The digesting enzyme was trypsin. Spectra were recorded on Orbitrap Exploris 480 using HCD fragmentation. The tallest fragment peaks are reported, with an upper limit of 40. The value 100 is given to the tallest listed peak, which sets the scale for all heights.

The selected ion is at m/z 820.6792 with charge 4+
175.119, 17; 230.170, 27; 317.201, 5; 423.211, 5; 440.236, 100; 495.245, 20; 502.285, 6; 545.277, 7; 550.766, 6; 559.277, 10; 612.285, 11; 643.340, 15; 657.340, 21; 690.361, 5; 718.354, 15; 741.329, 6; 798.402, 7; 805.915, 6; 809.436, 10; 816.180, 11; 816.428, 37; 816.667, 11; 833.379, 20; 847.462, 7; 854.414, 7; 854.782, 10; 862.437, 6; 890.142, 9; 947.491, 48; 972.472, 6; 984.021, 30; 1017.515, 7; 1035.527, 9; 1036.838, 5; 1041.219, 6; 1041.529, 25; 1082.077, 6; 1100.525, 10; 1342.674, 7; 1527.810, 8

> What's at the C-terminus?
Residue: arginine (R).

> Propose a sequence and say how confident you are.
[+229.1629]-SGQSEDRQPVPGQQMTLK[+229.1629]IEGDHGAR
Est. probability: 99%

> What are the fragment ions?
175.119 = y1, 440.236 = y4, 612.285 = y6, 741.329 = y7, 854.414 = y8, 984.021 = y16 2+, 1082.077 = y18 2+, 816.428 = y20 3+, 854.782 = y21 3+, 317.201 = b1, 502.285 = b3, 718.354 = b5, 833.379 = b6, 495.245 = b7 2+, 559.277 = b8 2+, 657.340 = b10 2+, 798.402 = b13 2+, 862.437 = b14 2+, 809.436 = b18 3+, 890.142 = b20 3+, 947.491 = b22 3+, 423.211 = y4-NH3, 972.472 = b7-NH3, 1100.525 = b8-NH3, 550.766 = b8-NH3 2+, 690.361 = a5, 816.180 = parent-H2O 4+, 230.170 = whole tag